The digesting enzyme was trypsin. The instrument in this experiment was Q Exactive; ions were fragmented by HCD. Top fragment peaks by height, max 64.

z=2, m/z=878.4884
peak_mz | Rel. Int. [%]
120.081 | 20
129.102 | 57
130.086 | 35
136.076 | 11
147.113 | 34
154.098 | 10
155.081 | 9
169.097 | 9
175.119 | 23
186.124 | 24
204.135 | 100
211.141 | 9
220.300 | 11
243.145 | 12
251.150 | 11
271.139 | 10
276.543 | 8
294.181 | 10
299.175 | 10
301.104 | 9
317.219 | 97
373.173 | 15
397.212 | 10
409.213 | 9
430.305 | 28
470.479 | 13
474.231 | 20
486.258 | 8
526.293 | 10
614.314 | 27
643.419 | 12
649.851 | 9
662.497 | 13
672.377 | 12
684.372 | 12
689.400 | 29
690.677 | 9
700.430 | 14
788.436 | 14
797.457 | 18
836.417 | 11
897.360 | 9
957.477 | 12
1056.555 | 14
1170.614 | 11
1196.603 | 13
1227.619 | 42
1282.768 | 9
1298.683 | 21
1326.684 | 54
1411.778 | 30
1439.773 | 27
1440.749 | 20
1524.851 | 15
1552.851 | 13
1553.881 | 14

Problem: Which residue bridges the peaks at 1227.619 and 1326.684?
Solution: The residue mass of valine (V) is 99.068, which matches the gap of 99.065.

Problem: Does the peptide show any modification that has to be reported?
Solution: Yes, carbamidomethylation on C8.

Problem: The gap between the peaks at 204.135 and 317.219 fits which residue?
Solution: Measured gap 113.084 versus residue mass 113.084: a match to leucine or isoleucine (L/I).

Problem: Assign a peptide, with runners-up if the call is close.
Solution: {"TSERPIIC(+57.02)VGGGVILGK": 0.90}

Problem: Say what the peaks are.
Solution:
* 129.102 = y1-H2O+
* 130.086 = y1-NH3+
* 147.113 = y1+
* 186.124 = y2-H2O+
* 204.135 = y2+
* 271.139 = internal-VGGG
* 317.219 = y3+
* 430.305 = y4+
* 474.231 = b4+
* 614.314 = b12++
* 643.419 = y7+
* 684.372 = b6+
* 700.430 = y8+
* 797.457 = b7+
* 957.477 = b8+
* 1056.555 = b9+
* 1170.614 = b11+
* 1227.619 = b12+
* 1282.768 = y13+
* 1326.684 = b13+
* 1411.778 = a14+
* 1439.773 = b14+
* 1552.851 = b15+

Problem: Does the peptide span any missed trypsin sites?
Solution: No, none.

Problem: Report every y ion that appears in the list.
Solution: y1, y2, y3, y4, y7, y8 and y13.